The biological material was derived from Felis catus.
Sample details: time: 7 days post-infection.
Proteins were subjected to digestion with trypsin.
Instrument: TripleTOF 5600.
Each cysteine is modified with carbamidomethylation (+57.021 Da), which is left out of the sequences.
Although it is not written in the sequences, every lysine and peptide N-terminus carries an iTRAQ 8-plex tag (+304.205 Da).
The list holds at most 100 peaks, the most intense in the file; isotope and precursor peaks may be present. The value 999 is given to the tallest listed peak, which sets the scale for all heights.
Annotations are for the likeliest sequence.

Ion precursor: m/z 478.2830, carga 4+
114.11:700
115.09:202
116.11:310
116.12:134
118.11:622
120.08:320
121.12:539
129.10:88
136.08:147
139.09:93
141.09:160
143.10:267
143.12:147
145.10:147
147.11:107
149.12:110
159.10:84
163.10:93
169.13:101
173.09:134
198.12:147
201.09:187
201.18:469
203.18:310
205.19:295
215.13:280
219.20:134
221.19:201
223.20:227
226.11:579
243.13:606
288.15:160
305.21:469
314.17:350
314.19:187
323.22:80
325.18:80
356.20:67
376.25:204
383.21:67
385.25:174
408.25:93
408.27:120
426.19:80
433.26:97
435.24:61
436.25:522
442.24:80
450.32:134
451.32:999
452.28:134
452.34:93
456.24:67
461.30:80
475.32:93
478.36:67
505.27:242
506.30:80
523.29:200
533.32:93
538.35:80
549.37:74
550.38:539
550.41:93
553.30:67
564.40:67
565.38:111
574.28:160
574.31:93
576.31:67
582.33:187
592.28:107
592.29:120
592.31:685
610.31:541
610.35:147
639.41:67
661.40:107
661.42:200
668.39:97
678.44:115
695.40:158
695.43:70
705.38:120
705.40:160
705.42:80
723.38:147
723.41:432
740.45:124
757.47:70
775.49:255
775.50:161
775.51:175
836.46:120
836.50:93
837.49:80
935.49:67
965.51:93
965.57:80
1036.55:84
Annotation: y1 +K 451.32; y2 +V 550.38; y3 +Q 678.44; y4 +P 775.50; b1 +M 436.25; b2 +S 523.29; b3 +S 610.31; b4 +I 723.41; b5 +L 836.46; b6 +E 965.51; b7 +A 1036.55; y3-17 661.42; b2-18 505.27; b3-18 592.31; b4-18 705.40; a3 582.33; int. LEA 314.17; int. VPQ 325.18; tag ion 305.21; tag reporter 114.11; tag reporter 116.11; tag reporter 116.12; tag reporter 118.11; tag reporter 121.12
First choice: MSSILEAVPQVK, probability 99%
Precursor mass error: -7.3 ppm; Share of listed intensity explained: 44%; Bonds covered: 11 of 11; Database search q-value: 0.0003; Neutral mass: 1909.103 Da; Order not shown by the fragments: none